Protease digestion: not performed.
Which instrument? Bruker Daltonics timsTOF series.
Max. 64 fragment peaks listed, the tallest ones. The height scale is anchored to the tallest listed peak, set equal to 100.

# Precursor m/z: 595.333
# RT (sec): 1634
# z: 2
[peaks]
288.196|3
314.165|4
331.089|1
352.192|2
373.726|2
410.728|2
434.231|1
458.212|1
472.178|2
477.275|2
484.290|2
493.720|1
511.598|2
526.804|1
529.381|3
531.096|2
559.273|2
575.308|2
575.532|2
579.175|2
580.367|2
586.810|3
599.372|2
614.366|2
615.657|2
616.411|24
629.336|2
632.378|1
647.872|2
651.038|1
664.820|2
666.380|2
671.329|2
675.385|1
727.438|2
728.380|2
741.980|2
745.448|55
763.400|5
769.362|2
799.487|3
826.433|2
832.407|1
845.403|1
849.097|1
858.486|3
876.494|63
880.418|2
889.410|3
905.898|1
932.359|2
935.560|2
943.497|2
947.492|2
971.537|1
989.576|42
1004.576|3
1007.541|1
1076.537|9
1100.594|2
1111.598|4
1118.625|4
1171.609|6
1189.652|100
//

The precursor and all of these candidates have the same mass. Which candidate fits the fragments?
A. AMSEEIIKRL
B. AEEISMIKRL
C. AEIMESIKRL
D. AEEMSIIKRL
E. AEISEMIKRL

Choice C (AEIMESIKRL).

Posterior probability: 99%
Fragment ions:
mz,ion
288.196,y2
529.381,y4
616.411,y5
745.448,y6
876.494,y7
989.576,y8
1118.625,y9
314.165,b3
599.372,y5-NH3
727.438,y6-H2O
858.486,y7-H2O
1100.594,y9-H2O
586.810,parent-NH3^2
1189.652,parent